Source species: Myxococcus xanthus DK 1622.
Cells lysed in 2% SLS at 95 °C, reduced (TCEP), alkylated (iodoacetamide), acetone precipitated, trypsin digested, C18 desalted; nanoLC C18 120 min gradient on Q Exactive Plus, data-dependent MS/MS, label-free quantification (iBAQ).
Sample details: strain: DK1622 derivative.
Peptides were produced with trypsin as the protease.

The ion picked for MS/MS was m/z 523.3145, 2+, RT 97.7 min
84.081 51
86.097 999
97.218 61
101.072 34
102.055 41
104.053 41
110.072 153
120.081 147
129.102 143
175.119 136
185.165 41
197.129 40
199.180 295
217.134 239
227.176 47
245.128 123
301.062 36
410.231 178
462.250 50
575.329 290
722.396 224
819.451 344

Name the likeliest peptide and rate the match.
  LLPFLTWR	secure

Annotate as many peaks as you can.
mz,ion
175.119,y1
462.250,y3
575.329,y4
722.396,y5
819.451,y6
410.231,y6²⁺
227.176,b2
199.180,a2
217.134,internal-PF-CO
245.128,internal-PF
86.097,imm L/I
120.081,imm F

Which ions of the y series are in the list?
y1, y3, y4, y5 and y6.